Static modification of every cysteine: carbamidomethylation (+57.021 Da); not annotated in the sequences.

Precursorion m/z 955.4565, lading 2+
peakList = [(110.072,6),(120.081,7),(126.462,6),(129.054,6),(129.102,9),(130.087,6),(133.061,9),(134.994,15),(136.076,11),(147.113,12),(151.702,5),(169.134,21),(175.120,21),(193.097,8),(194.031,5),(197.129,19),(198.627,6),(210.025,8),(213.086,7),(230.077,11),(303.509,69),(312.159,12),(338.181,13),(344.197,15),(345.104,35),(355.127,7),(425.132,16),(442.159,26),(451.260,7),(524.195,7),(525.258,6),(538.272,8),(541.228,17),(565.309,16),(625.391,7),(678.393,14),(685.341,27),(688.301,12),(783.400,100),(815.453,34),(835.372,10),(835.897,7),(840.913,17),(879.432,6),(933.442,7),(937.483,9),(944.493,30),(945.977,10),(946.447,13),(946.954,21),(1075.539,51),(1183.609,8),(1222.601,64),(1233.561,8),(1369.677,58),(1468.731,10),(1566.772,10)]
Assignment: DNDPVFFMEHLNLYR (prob. 90%)
Calculated mass: 1908.8829 Da | Share of listed intensity explained: 74% | Backbone bonds with an ion: 13 of 14 | Order not shown by the fragments: D1-N2
Fragment ions: [(175.120, "y1"), (338.181, "y2"), (451.260, "y3"), (565.309, "y4"), (678.393, "y5"), (815.453, "y6"), (944.493, "y7"), (1075.539, "y8"), (538.272, "y8++"), (1222.601, "y9"), (1369.677, "y10"), (685.341, "y10++"), (1468.731, "y11"), (783.400, "y12++"), (840.913, "y13++"), (230.077, "b2"), (345.104, "b3"), (442.159, "b4"), (541.228, "b5"), (688.301, "b6"), (835.372, "b7"), (425.132, "b4-NH3"), (524.195, "b5-NH3"), (946.447, "p-H2O++"), (169.134, "internal PV-CO"), (197.129, "internal PV"), (213.086, "internal DP"), (344.197, "internal PVF"), (110.072, "immonium H"), (120.081, "immonium F"), (136.076, "immonium Y"), (946.954, "p-H2O++ isotope")]

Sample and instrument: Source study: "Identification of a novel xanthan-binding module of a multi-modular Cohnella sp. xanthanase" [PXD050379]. Sample origin: Cohnella sp. Experimental condition: strain: 56 VKM B-36720; genome: JAZDQE000000000; material: culture supernatant (secretome); extract: in-gel tryptic digest. Digestion: trypsin. Run on Q Exactive HF, fragmented with HCD.